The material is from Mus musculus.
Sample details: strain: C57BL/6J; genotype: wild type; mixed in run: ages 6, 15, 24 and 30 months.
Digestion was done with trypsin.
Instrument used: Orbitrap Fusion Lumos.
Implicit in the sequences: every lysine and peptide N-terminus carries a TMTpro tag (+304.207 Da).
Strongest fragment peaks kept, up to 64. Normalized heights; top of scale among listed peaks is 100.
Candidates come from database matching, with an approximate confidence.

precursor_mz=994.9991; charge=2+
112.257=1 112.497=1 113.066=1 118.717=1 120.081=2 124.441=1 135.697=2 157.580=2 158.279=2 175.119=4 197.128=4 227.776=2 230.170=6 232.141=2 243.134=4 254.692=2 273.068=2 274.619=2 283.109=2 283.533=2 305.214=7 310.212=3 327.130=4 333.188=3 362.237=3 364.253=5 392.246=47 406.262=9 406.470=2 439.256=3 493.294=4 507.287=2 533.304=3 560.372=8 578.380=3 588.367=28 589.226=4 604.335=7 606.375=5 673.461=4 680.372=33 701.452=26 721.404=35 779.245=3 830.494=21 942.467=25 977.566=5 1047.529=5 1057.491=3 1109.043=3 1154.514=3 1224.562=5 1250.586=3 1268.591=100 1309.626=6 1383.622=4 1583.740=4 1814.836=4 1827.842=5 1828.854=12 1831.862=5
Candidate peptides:
- TSLDPNDFDFTVTGR	0.99
PTMs: only the fixed ones
Molecular formula: C81[13C]7H134N20[15N]2O30
Share of listed intensity explained: 59%
Backbone bonds with an ion: 11 of 14
Protein match: Methyl-CpG-binding protein 2 (Mecp2, Q9Z2D6)
Residues: 148-162
Species: Mus musculus
Specificity: one end was not made by the enzyme
Stretches of unproven order: P5-N6, F8-D9, T11-V12
Fragment matches: 120.081: imm F, 175.119: y1, 232.141: y2, 305.214: cleaved tag, 327.130: int. DPN, 333.188: y3, 406.262: b1, 493.294: b2, 533.304: y5, 578.380: a3, 588.367: b3-H2O, 589.226: int. PNDFD, 606.375: b3, 680.372: y6, 721.404: b4, 942.467: y8, 1047.529: b7, 1057.491: y9, 1154.514: y10-NH3, 1250.586: y11-H2O, 1268.591: y11, 1309.626: b9, 1383.622: y12, 1583.740: y14